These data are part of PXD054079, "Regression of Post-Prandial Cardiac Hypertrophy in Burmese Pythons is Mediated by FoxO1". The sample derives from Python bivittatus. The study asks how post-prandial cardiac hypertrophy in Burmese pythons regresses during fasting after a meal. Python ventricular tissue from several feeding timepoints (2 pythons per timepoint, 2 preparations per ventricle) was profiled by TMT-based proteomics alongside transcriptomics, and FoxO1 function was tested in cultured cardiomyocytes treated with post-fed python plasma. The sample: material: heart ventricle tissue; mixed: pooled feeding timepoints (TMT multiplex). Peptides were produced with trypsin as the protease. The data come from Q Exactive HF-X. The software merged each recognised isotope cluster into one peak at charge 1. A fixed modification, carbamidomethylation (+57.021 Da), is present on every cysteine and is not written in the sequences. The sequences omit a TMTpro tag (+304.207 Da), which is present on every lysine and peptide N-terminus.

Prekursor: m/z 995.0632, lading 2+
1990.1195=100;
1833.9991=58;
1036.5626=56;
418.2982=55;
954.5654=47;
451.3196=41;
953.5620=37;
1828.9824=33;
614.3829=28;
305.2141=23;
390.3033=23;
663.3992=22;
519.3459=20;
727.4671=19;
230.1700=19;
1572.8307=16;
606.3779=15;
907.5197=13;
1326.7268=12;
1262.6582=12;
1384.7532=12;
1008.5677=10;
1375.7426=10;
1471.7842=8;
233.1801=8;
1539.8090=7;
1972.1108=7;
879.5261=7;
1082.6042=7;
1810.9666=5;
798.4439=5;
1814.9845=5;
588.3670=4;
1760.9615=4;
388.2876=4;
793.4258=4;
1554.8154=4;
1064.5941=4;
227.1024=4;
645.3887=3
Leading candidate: ITSGPFEPELYK [almost certain, 99%]
Modified residues: only the fixed ones
Formula: C81[13C]14H147N15[15N]4O26
Error: +0.1 ppm
Bond coverage: 9 of 11
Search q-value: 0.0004
Protein's organism: Python bivittatus
Measured neutral mass: 1988.112 Da
Annotated peaks:
1990.1195=100 <n/a>;
1833.9991=58 <n/a>;
1036.5626=56 <b(7)>;
418.2982=55 <b(1)>;
954.5654=47 <n/a>;
451.3196=41 <y(1)>;
953.5620=37 <y(5)>;
1828.9824=33 <n/a>;
614.3829=28 <y(2)>;
305.2141=23 <cleaved tag>;
390.3033=23 <a(1)>;
663.3992=22 <b(4)>;
519.3459=20 <b(2)>;
727.4671=19 <y(3)>;
230.1700=19 <n/a>;
1572.8307=16 <n/a>;
606.3779=15 <b(3)>;
907.5197=13 <b(6)>;
1326.7268=12 <y(8)>;
1262.6582=12 <b(9)>;
1384.7532=12 <n/a>;
1008.5677=10 <a(7)>;
1375.7426=10 <b(10)>;
1471.7842=8 <n/a>;
233.1801=8 <n/a>;
1539.8090=7 <n/a>;
1972.1108=7 <n/a>;
879.5261=7 <a(6)>;
1082.6042=7 <y(6)>;
1810.9666=5 <n/a>;
798.4439=5 <n/a>;
1814.9845=5 <n/a>;
588.3670=4 <b(3)-H2O>;
1760.9615=4 <n/a>;
388.2876=4 <n/a>;
793.4258=4 <n/a>;
1554.8154=4 <n/a>;
1064.5941=4 <y(6)-H2O>;
227.1024=4 <internal EP>;
645.3887=3 <b(4)-H2O>